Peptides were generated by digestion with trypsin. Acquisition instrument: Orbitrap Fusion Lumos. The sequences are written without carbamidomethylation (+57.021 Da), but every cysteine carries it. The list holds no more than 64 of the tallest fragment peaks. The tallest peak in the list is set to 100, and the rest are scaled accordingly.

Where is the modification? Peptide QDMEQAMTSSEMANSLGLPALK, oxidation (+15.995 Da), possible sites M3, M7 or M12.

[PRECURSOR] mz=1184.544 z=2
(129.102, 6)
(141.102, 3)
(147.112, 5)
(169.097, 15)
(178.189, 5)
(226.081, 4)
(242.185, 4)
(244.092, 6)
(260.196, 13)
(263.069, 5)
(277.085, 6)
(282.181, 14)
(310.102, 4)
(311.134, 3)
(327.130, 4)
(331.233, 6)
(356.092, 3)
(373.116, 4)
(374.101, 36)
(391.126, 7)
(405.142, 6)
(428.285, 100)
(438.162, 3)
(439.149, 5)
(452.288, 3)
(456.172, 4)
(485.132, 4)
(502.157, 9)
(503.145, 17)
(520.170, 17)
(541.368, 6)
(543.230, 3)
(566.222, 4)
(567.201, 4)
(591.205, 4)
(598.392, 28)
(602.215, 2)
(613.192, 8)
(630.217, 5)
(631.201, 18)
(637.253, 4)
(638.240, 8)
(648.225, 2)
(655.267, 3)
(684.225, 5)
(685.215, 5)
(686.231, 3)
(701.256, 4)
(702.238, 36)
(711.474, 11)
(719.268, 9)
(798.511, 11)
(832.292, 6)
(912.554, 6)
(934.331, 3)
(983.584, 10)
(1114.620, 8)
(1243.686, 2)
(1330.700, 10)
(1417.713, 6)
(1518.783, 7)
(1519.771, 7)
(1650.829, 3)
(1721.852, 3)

It sits on M3: QDM[+15.9949]EQAMTSSEMANSLGLPALK. The evidence from b3 at 391.126, b4 at 520.170 and b6 at 719.268 fits M3 and not M7. M3, not M12, is consistent with b4 at 520.170, b6 at 719.268 and y13 at 1330.700.

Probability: 0.99
Annotated peaks:
- 129.10: y1-H2O
- 141.10: internal PA-CO
- 147.11: y1
- 169.10: internal PA
- 226.08: b2-H2O
- 242.19: y2-H2O
- 244.09: b2
- 260.20: y2
- 263.07: internal DM[+15.9949]
- 277.09: internal M[+15.9949]E
- 282.18: internal LPA
- 327.13: b3-CH4SO
- 331.23: y3
- 373.12: b3-H2O
- 374.10: b3-NH3
- 391.13: b3
- 405.14: internal M[+15.9949]EQ
- 428.29: y4
- 456.17: b4-CH4SO
- 502.16: b4-H2O
- 503.15: b4-NH3
- 520.17: b4
- 541.37: y5
- 598.39: y6
- 630.22: b5-H2O
- 631.20: b5-NH3
- 648.23: b5
- 655.27: b6-CH4SO
- 701.26: b6-H2O
- 702.24: b6-NH3
- 711.47: y7
- 719.27: b6
- 798.51: y8
- 832.29: b7-H2O
- 912.55: y9
- 934.33: b8-NH3
- 983.58: y10
- 1114.62: y11
- 1243.69: y12
- 1330.70: y13
- 1417.71: y14
- 1518.78: y15